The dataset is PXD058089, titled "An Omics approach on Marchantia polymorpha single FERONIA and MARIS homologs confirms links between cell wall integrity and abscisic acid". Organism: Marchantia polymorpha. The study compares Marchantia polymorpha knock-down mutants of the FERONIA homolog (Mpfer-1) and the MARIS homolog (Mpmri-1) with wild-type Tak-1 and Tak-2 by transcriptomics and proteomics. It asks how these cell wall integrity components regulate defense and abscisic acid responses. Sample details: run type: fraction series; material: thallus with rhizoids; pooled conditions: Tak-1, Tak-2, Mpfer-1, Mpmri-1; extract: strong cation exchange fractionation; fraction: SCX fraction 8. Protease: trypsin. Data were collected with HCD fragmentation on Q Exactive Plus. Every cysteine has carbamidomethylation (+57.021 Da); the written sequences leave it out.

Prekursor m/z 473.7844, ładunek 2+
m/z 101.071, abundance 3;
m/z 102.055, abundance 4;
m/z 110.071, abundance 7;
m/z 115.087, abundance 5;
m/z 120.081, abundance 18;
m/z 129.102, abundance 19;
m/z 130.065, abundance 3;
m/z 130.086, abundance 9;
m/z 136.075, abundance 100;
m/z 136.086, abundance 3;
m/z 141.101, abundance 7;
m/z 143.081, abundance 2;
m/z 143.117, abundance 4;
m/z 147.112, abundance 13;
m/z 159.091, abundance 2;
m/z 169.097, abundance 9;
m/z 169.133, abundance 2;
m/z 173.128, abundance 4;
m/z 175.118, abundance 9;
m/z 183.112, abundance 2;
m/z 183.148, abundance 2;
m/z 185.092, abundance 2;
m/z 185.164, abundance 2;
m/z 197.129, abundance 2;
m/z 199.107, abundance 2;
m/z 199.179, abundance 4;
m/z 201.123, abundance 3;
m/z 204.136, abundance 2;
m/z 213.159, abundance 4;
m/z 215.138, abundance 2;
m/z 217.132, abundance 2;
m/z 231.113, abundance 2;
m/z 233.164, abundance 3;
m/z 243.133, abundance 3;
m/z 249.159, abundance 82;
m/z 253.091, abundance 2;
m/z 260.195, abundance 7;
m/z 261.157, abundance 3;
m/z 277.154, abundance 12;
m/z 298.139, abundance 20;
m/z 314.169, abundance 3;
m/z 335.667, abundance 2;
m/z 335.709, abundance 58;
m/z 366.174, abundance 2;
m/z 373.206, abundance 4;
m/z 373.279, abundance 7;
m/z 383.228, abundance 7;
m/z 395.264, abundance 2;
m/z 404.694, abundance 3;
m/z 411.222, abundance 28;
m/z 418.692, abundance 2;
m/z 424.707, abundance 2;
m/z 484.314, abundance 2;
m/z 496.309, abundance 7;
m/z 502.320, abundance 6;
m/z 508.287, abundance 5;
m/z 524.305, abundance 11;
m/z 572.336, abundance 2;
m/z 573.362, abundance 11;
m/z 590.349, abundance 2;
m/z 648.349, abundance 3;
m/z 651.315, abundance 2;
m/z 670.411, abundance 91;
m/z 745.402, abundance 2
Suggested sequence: YLPAELLK, 0.99
Elemental formula: C46H75N9O12 | Precursor mass error: +0.8 ppm | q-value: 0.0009 | Organism: Marchantia polymorpha | Precursor neutral mass: 945.554 Da
Annotated peaks:
- y1, 147.112
- y2, 260.195
- y3, 373.279
- y4, 502.320
- y5, 573.362
- y6, 670.411
- y6^2+, 335.709
- b2, 277.154
- y1-H2O, 129.102
- y1-NH3, 130.086
- y4-H2O, 484.314
- a2, 249.159
- internal PA-CO, 141.101
- internal PA, 169.097
- internal EL-CO, 215.138
- internal EL, 243.133
- internal PAE, 298.139
- internal AEL, 314.169
- internal LPAE, 411.222
- internal PAELL, 524.305
- E immonium, 102.055
- Y immonium, 136.075